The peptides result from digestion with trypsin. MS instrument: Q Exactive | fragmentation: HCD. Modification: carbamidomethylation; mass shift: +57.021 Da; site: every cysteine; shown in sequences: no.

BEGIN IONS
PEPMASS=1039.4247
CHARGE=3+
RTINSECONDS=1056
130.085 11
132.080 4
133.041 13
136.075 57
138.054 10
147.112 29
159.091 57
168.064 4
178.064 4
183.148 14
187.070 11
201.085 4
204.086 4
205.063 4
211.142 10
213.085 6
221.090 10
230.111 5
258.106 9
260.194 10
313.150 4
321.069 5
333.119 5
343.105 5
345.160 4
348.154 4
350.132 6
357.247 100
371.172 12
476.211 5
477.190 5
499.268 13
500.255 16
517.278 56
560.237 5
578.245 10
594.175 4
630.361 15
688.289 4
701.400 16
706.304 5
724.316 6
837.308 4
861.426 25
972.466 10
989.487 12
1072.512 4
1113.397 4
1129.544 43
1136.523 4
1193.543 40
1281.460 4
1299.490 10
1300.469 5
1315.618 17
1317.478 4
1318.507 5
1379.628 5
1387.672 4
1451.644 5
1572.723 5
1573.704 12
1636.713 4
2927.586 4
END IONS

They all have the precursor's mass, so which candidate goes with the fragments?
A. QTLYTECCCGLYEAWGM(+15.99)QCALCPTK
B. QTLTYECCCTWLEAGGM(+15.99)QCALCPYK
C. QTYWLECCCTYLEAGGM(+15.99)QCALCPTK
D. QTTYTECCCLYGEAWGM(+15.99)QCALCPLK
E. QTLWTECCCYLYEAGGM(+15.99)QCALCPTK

D (QTTYTECCCLYGEAWGM(+15.99)QCALCPLK). The number of matched b and y ions is 2 for A, 3 for B, 2 for C, 15 for D and 2 for E.

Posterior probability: 0.99
Fragment assignments:
mz,ion
357.247,y3
136.075,imm. Y
159.091,imm. W
517.278,y4
1129.544,y10-CH4SO
1193.543,y10
147.112,y1
861.426,y7
1315.618,y11-CH4SO
701.400,y6
500.255,y4-NH3
630.361,y5
183.148,int(PL-CO)
499.268,y4-H2O
133.041,imm. C(cam)
989.487,y8
371.172,int(LCP)
130.085,y1-NH3
187.070,int(GE)
1299.490,b10-H2O
221.090,int(YG)
972.466,y8-NH3
260.194,y2
211.142,int(PL)
578.245,b5-NH3
258.106,int(GEA)
350.132,int(YGE)
213.085,b2-NH3
724.316,b6
1379.628,y11
477.190,b4-NH3
1300.469,b10-NH3
1572.723,y14-CH4SO
321.069,int(CC)
230.111,b2
706.304,b6-H2O
476.211,b4-H2O
333.119,int(GM(+15.99)Q)
345.160,int(CAL)
1636.713,y14
201.085,int(EA)
1136.523,y9
313.150,b3-H2O
205.063,int(GM(+15.99))
1317.478,b10